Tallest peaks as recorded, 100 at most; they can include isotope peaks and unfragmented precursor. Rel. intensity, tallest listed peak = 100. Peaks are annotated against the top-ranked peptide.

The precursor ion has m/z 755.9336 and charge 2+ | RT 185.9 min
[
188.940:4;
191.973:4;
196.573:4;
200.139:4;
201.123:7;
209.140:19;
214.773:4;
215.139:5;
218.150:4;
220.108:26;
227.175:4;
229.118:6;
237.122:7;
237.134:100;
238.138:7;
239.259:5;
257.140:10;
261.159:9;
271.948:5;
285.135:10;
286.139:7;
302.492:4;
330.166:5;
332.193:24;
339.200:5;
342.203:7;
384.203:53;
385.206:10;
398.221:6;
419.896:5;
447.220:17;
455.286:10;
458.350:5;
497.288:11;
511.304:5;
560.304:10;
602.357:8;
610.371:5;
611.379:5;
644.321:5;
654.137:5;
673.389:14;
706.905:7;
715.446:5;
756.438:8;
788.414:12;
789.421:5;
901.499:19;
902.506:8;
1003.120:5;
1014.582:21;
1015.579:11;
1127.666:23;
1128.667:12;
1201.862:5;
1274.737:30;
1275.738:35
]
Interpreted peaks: 218.150 (y2+), 332.193 (y4+), 447.220 (y5+), 560.304 (y6+), 673.389 (y7+), 788.414 (y8+), 901.499 (y9+), 1014.582 (y10+), 1127.666 (y11+), 1274.737 (y12+), 237.134 (b2+), 384.203 (b3+), 497.288 (b4+), 610.371 (b5+), 200.139 (y2-H2O+), 201.123 (y2-NH3+), 209.140 (a2+), 227.175 (internal-LI), 229.118 (internal-LD), 257.140 (internal-HF-CO), 261.159 (internal-FL), 285.135 (internal-HF), 286.139 (internal-IDG), 342.203 (internal-ILD), 398.221 (internal-HFL), 455.286 (internal-LILD), 511.304 (internal-HFLI), 238.138 (b2+ isotope), 385.206 (b3+ isotope), 789.421 (y8+ isotope), 902.506 (y9+ isotope), 1015.579 (y10+ isotope), 1128.667 (y11+ isotope), 1275.738 (y12+ isotope)
Peptide: VHFLILDLIDGGAK
Certainty: 0.99
Error: -1.9 ppm
Explained intensity: 79%
Cleavages seen: 10 of 13
Organism: Chlorobaculum tepidum
Neutral mass: 1509.853 Da
Order taken from the database: V1-H2, A13-K14

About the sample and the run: Material from Chlorobaculum tepidum TLS was analysed. Experimental condition: material: whole cell lysate; time: 40 hours post incubation. Peptides were produced with trypsin as the protease. Which fragmentation method? HCD.